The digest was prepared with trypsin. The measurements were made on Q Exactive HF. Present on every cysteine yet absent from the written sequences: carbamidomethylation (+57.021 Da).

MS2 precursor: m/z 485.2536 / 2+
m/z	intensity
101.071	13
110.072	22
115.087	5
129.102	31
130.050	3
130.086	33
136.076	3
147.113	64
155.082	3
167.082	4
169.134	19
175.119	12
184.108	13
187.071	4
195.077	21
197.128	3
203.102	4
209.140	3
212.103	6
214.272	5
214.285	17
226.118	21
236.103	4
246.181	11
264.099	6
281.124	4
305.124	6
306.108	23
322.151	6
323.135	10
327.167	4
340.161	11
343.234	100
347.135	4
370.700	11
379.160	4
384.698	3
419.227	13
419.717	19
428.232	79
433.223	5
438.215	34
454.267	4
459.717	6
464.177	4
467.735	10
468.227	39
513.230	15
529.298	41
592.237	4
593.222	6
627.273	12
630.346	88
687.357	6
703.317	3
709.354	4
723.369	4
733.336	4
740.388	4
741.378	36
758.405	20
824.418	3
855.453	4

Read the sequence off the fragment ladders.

The precursor ion at m/z 485.2536 carries charge 2+, so its neutral mass is 968.493 Da.

The y series is read from the C-terminus and starts from water plus a proton (19.018):
y1 147.113: +128.095 = K
y2 246.181: +99.068 = V
y3 343.234: +97.053 = P
y 529.298: +186.064 = maybe W, or A + D, or E + G; order not shown
y 630.346: +101.048 = T
y 758.405: +128.059 = Q
y 855.453: +97.048 = P
Remaining mass between the last y ion and MH+: 114.05 = N

b ladder, read from the N-terminal end, beginning with a proton (1.007):
b2 212.103: +211.096 = maybe N + P; order not shown
b3 340.161: +128.058 = Q
b 627.273: +287.112 = maybe T + W; order not shown
Gap between the last b ion and the whole peptide (MH+, less water): 324.22 = a gap that this step does not resolve

From these steps alone: NPQT[gap 186.064]PVK.

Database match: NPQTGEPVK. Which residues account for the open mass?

GE weighs 186.064, for the gap of 186.064.
Peptide mass: 968.493 Da (calculated).

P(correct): 0.99
Fragment matches:
mz,ion
147.113,y1+
246.181,y2+
343.234,y3+
529.298,y5+
630.346,y6+
758.405,y7+
855.453,y8+
428.232,y8++
212.103,b2+
340.161,b3+
627.273,b6+
129.102,y1-H2O+
130.086,y1-NH3+
454.267,y4-H2O+
740.388,y7-H2O+
741.378,y7-NH3+
370.700,y7-H2O++
419.227,y8-H2O++
419.717,y8-NH3++
195.077,b2-NH3+
322.151,b3-H2O+
323.135,b3-NH3+
184.108,a2+
169.134,internal PV-CO
187.071,internal GE
197.128,internal PV
226.118,internal PQ
327.167,internal PQT
513.230,internal PQTGE
101.071,immonium Q